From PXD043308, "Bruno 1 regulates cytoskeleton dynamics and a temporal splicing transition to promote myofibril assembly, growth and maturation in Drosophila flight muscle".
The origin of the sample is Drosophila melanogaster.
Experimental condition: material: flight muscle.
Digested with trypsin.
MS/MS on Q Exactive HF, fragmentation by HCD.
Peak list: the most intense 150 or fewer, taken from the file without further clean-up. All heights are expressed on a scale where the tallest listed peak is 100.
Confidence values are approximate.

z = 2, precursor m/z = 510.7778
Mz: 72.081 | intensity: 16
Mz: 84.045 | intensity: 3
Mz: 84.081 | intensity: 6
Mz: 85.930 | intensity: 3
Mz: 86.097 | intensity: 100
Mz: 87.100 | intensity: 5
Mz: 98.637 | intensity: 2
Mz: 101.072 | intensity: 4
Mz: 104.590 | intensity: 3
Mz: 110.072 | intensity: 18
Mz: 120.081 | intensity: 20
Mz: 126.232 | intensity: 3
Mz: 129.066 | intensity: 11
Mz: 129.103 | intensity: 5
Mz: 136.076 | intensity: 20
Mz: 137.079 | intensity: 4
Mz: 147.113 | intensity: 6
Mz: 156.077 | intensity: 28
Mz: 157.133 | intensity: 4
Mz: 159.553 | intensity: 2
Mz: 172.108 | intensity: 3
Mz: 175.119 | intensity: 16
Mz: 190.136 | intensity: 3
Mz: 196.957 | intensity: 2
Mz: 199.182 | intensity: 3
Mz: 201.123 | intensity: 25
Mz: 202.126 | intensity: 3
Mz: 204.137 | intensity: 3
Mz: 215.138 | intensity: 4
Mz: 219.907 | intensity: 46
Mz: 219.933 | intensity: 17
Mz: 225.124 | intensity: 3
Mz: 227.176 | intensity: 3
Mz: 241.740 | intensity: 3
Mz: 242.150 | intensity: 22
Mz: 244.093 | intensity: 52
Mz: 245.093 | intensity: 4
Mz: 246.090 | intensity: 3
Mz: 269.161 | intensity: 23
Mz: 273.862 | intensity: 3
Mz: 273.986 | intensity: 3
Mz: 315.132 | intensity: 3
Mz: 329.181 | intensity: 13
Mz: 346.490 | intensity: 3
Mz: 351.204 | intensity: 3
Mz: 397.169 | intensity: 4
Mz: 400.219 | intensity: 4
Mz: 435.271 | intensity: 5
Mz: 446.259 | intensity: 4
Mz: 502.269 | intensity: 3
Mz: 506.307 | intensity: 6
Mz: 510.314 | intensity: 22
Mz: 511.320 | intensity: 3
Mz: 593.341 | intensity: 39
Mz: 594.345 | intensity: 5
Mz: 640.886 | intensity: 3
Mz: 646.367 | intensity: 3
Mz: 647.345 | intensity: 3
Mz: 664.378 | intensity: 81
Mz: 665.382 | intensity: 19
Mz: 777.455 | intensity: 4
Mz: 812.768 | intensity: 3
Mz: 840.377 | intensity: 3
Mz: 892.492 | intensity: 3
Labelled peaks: 175.12 [y1 +R], 435.27 [y3 +FL], 506.31 [y4 +A], 593.34 [y5 +S], 664.38 [y6 +A], 777.46 [y7 +I], 892.49 [y8 +D], 129.07 [b2 +AG], 244.09 [b3 +D], 646.37 [y6-H2O], 647.35 [y6-NH3], 101.07 [a2], 502.27 [precursor-NH3 2+], 86.10 [imm(L/I)], 120.08 [imm(F)], 87.10 [imm(L/I) 13C], 245.09 [b3 13C], 594.35 [y5 13C], 665.38 [y6 13C]
Leading candidate: AGDIASAFLR
Reliability: very high
Mods: none
Chemical formula: C45H73N13O14
Monoisotopic mass: 1019.5400 Da
Mass error: +1.0 ppm
Bonds covered: 7 of 9
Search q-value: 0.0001
Taxon: Drosophila melanogaster
Observed mass: 1019.541 Da
Stretches of unproven order: A1-G2, F8-L9